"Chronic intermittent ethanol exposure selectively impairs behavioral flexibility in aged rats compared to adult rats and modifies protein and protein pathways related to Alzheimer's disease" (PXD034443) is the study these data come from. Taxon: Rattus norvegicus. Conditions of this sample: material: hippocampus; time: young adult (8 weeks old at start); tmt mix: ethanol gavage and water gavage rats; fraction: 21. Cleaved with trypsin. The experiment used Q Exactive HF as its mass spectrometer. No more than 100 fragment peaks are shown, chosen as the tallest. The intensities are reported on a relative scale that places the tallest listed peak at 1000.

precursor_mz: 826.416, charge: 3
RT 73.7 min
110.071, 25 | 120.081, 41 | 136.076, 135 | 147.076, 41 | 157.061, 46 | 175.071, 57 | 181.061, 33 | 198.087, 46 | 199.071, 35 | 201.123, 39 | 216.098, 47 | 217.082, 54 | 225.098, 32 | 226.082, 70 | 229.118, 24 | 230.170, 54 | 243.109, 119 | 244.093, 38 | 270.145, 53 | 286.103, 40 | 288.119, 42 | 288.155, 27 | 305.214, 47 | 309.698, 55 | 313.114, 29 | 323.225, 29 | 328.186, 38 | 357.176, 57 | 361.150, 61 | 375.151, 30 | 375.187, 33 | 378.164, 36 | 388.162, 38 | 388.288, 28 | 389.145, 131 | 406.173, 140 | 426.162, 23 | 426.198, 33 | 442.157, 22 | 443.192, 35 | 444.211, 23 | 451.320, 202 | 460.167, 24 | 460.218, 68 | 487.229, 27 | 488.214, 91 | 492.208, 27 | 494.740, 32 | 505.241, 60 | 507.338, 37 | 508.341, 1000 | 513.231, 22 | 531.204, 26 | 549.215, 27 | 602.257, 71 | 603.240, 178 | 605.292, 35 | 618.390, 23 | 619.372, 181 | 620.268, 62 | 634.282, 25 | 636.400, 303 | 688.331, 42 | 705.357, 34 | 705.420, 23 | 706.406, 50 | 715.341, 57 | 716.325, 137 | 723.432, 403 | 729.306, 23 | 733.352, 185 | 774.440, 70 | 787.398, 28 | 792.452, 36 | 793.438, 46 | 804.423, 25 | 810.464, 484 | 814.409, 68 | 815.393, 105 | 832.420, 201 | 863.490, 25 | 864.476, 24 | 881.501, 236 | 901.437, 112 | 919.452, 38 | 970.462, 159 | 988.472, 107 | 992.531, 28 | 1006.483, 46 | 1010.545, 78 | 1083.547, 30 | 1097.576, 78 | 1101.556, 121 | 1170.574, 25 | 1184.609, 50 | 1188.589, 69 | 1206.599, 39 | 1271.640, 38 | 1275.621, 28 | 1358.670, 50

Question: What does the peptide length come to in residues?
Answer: Its length is 21 residues.

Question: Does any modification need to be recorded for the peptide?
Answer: Yes, a TMTpro tag on K21.

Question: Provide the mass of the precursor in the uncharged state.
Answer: (m/z − 1.00728) × 3 = 2476.226 Da.

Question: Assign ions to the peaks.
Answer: 451.320: y1 +K[TMTpro] | 508.341: y2 +G | 636.400: y3 +Q | 723.432: y4 +S | 810.464: y5 +S | 881.501: y6 +A | 1010.545: y7 +E | 1097.576: y8 +S | 1184.609: y9 +S | 1271.640: y10 +S | 1358.670: y11 +S | 243.109: b2 +QN | 406.173: b3 +Y | 505.241: b4 +V | 620.268: b5 +D | 733.352: b6 +L | 832.420: b7 +V | 919.452: b8 +S | 1006.483: b9 +S | 1206.599: b11 +LS | 618.390: y3-18 | 619.372: y3-17 | 705.420: y4-18 | 706.406: y4-17 | 792.452: y5-18 | 793.438: y5-17 | 863.490: y6-18 | 864.476: y6-17 | 992.531: y7-18 | 225.098: b2-18 | 226.082: b2-17 | 388.162: b3-18 | 389.145: b3-17 | 487.229: b4-18 | 488.214: b4-17 | 602.257: b5-18 | 603.240: b5-17 | 715.341: b6-18 | 716.325: b6-17 | 814.409: b7-18 | 815.393: b7-17 | 901.437: b8-18 | 988.472: b9-18 | 1101.556: b10-18 | 1188.589: b11-18 | 1275.621: b12-18 | 705.357: a6 | 804.423: a7 | 147.076: internal SS-28 | 157.061: internal SS-18 | 175.071: internal SS | 198.087: internal SQ-18 | 199.071: internal SE-18 | 201.123: internal SL | 216.098: internal SQ | 217.082: internal SE | 229.118: internal DL | 270.145: internal SSL-18 | 288.119: internal SEA | 288.155: internal SSL | 328.186: internal VDL | 375.151: internal SSEA | 375.187: internal SSLS | 378.164: internal YVD | 492.208: internal NYVD | 136.076: immonium Y | 305.214: cleaved tag

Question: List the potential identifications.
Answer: QNYVDLVSSLSSSSEASSQGK[TMTpro]
How sure: almost certain

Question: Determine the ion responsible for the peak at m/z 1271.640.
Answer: m/z 1271.640 corresponds to y10, i.e. the last 10 residues (SSSEASSQGK), charge 1+.

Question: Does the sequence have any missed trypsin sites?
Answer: Missed cleavages: none.

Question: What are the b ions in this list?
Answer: b2, b3, b4, b5, b6, b7, b8, b9 and b11.